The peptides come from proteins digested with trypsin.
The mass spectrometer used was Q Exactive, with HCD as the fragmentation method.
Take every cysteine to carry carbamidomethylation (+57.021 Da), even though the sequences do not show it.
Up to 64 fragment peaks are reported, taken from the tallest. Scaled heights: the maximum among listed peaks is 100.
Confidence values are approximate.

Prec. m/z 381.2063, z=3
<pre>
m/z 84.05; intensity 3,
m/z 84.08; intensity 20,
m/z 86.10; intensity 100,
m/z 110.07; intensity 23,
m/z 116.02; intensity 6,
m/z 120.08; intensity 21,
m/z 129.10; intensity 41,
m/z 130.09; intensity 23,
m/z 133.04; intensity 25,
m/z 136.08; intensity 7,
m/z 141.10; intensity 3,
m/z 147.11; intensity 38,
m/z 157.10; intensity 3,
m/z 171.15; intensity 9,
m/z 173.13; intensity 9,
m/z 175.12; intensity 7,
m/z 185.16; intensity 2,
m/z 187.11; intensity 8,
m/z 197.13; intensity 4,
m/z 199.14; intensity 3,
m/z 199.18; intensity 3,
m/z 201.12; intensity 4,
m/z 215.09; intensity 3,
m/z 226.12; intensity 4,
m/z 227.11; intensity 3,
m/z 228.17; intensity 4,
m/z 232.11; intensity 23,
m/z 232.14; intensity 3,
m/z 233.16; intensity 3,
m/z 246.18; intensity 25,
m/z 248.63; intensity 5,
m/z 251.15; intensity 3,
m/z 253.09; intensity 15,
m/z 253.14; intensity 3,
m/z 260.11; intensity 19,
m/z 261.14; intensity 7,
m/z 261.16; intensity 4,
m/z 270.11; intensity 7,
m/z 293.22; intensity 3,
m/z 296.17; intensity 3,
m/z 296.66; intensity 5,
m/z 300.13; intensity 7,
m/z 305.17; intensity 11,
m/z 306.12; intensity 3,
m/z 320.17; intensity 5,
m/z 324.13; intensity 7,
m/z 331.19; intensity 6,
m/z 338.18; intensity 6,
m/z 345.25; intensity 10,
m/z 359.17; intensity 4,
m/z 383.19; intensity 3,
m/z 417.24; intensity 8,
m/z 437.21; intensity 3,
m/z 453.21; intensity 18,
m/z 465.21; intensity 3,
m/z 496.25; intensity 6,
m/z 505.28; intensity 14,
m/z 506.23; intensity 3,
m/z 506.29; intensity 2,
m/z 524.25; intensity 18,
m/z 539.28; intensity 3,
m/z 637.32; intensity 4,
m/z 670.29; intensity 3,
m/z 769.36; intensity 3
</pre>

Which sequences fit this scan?
SLHDALCVVK (0.99)

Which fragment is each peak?
- 147.11: y1
- 246.18: y2
- 345.25: y3
- 173.13: y3++
- 505.28: y4
- 253.14: y4++
- 201.12: b2
- 338.18: b3
- 453.21: b4
- 227.11: b4++
- 524.25: b5
- 637.32: b6
- 129.10: y1-H2O
- 130.09: y1-NH3
- 228.17: y2-H2O
- 320.17: b3-H2O
- 506.23: b5-H2O
- 496.25: a5
- 171.15: internal VV-CO
- 199.14: internal VV
- 232.11: internal CV-CO
- 251.15: internal LH
- 253.09: internal HD
- 260.11: internal CV
- 324.13: internal HDA
- 359.17: internal CVV
- 437.21: internal LHDA
- 84.08: K-NH3 immonium
- 86.10: L/I immonium
- 110.07: H immonium
- 133.04: C(cam) immonium